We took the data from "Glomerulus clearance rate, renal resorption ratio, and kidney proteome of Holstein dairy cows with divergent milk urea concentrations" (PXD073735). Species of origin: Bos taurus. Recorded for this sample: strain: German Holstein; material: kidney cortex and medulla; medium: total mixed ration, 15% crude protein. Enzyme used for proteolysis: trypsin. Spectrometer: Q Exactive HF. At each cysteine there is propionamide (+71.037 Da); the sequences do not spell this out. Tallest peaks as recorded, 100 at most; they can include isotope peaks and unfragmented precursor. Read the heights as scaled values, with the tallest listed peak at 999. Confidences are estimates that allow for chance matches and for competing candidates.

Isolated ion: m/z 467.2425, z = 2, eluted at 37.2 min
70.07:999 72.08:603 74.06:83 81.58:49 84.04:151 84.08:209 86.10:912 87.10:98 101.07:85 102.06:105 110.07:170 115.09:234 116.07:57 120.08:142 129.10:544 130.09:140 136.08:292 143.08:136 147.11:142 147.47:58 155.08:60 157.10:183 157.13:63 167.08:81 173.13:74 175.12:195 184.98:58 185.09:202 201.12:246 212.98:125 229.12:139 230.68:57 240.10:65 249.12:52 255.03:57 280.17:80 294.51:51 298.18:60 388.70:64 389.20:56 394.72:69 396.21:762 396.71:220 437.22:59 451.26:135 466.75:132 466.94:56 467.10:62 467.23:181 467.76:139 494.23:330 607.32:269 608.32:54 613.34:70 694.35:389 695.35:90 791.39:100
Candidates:
* AAPSLGFDR [99%]
Calculated mass: 932.4716 Da; Mass error: -1.2 ppm; Bond coverage: 5 of 8; Protein match: Aspartate dehydrogenase domain-containing protein (ASPDH, A0AAA9RUK0); Residues: 362-370; Specificity: one end was not made by the enzyme; Residues the ladder does not order: G6-D8
Annotation: 70.07 = imm P; 86.10 = imm L/I; 396.21 = y7^2; 694.35 = y6; 494.23 = y4; 607.32 = y5; 201.12 = internal SL; 115.09 = a2; 396.71 = y7^2 isotope; 185.09 = internal PS; 175.12 = y1; 157.10 = internal PS-CO; 120.08 = imm F; 143.08 = b2; 87.10 = imm L/I isotope; 695.35 = y6 isotope; 167.08 = internal PS-H2O; 280.17 = internal PSL-H2O; 173.13 = internal SL-CO; 298.18 = internal PSL